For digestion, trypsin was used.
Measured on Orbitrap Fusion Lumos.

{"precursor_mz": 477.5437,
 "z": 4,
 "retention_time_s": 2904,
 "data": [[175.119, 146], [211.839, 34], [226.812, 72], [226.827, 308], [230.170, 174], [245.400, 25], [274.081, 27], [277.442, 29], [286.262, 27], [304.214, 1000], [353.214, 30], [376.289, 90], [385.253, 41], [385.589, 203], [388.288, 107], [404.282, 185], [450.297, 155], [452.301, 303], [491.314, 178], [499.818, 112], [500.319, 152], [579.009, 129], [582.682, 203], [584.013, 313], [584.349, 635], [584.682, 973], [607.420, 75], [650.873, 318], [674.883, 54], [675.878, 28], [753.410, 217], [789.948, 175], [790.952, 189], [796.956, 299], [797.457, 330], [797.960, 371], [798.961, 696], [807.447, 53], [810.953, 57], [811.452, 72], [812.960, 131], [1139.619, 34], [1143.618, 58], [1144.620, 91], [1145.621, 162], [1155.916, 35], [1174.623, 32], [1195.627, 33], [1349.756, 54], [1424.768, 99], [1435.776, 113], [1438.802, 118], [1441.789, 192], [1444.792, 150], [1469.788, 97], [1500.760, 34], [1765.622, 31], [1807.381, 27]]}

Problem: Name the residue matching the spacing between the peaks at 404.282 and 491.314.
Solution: The interval measures 87.032 and matches serine (S), residue mass 87.032.

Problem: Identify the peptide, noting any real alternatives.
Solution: [TMTpro]-VSFDK[TMTpro]DK[TMTpro]R (probable)

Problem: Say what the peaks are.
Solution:
175.12,y1
607.42,y2
304.21,y2^2
385.59,y4^3
404.28,b1
491.31,b2
753.41,b4
650.87,b6^2
353.21,y3-NH3^2
584.35,b5-H2O^2
376.29,a1